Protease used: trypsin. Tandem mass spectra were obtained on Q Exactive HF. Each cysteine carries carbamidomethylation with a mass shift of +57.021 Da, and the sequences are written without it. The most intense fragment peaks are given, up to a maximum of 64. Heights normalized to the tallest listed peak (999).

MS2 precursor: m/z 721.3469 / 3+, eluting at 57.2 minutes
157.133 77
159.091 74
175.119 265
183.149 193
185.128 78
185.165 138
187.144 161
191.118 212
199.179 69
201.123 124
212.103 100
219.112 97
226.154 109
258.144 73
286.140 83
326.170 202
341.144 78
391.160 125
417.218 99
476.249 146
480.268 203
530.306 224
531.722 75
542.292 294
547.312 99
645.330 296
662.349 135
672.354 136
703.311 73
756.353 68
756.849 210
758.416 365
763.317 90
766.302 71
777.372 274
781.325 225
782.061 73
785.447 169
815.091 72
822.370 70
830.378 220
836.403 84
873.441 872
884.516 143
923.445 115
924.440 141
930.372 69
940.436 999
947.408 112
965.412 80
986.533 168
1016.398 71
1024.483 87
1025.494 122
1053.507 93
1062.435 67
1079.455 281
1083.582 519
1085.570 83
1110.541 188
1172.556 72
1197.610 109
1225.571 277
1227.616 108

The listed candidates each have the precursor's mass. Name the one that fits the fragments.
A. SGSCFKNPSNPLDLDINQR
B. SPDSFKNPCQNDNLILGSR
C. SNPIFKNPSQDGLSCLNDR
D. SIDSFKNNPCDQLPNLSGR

Answer: A (SGSCFKNPSNPLDLDINQR). The counts of b and y ions that match are 13 for A, 2 for B, 1 for C and 2 for D.

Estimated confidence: very strong
Annotation:
mz,ion
175.119,y1+
326.170,int PLD
417.218,y3+
530.306,y4+
531.722,b10-NH3++
542.292,y9++
645.330,y5+
758.416,y6+
763.317,b7-H2O+
781.325,b7+
873.441,y7+
947.408,b9-H2O+
965.412,b9+
986.533,y8+
1062.435,b10-NH3+
1079.455,b10+
1083.582,y9+
1197.610,y10+
Probably mixed in: VGTEIFPNEFTSGNGQPAHR (3+, m/z 720.02): b3+ 258.144, y4+ 480.268, y9+ 923.445, y10+ 1024.483